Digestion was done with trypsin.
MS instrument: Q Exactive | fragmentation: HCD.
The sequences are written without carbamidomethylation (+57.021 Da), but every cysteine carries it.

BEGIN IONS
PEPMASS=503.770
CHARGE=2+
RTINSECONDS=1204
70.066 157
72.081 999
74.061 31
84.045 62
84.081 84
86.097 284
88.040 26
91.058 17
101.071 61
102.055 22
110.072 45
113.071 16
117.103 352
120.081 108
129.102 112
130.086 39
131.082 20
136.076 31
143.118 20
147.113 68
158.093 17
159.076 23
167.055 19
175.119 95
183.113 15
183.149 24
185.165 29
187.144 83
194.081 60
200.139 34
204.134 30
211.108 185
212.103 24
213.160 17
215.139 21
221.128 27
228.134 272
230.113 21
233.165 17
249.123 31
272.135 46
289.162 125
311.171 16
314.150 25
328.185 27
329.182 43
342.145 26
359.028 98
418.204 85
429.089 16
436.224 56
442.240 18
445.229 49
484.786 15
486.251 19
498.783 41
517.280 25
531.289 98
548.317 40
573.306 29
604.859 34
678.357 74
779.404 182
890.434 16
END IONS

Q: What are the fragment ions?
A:
175.12  y1
289.16  y2
418.20  y3
531.29  y4
678.36  y5
779.40  y6
228.13  b2
329.18  b3
158.09  y1-NH3
272.14  y2-NH3
890.43  y7-NH3
445.23  y7-H2O++
211.11  b2-NH3
311.17  b3-H2O
200.14  a2
212.10  QT-H2O internal
221.13  TF-CO internal
230.11  QT internal
249.12  TF internal
72.08  immonium V
74.06  immonium T
84.05  immonium E-H2O
86.10  immonium L/I
101.07  immonium Q
102.06  immonium E
120.08  immonium F

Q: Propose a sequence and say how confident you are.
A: VQTFLENR (prob. 0.99)

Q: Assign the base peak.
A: m/z 72.081 is identified as immonium V, representing the immonium ion of valine.